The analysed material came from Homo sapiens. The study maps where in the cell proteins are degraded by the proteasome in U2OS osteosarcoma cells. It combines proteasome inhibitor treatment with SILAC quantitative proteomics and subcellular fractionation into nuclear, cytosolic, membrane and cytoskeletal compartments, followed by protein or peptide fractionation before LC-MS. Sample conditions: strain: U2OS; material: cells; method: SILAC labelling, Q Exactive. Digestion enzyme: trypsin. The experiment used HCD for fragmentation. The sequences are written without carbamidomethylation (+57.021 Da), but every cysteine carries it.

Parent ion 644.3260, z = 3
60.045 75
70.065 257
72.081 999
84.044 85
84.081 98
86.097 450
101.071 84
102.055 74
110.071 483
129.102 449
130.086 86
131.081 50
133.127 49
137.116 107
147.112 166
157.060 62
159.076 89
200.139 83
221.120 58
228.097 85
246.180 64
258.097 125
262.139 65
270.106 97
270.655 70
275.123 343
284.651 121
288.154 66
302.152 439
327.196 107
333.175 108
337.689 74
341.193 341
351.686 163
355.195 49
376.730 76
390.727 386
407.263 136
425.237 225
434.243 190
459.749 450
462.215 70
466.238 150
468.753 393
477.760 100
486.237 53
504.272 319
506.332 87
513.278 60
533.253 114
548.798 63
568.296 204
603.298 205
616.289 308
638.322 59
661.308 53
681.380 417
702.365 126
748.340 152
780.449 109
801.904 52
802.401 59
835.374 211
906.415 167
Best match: HHPPVLVSSAASSQAEADK
ID confidence: confident
PTMs: none
Elemental formula: C82H131N25O29
Theoretical neutral mass: 1929.9545 Da
Cleavages seen: 15 of 18
Neutral mass: 1929.956 Da
Identified fragments: 72.081 imm(V), 110.071 imm(H), 86.097 imm(L/I), 129.102 y1-H2O, 681.380 b6, 468.753 b9-H2O 2+, 390.727 b7 2+, 275.123 b2, 341.193 b6 2+, 504.272 b10-H2O 2+, 70.065 imm(P), 425.237 b8-H2O 2+, 835.374 y8, 568.296 b5, 434.243 b8 2+, 906.415 y9, 147.112 y1, 748.340 y7, 407.263 int PPVL, 284.651 b5 2+, 533.253 y5, 780.449 b7, 333.175 y3, 477.760 b9 2+, 84.081 imm(K-NH3), 159.076 int SA, 506.332 int PPVLV, 130.086 y1-NH3, 84.044 imm(E-H2O), 101.071 imm(Q), 60.045 imm(S), 102.055 imm(E), 462.215 y4, 262.139 y2, 548.798 b11 2+, 513.278 b10 2+, 638.322 precursor-H2O 3+, 661.308 y6, 131.081 int SA-CO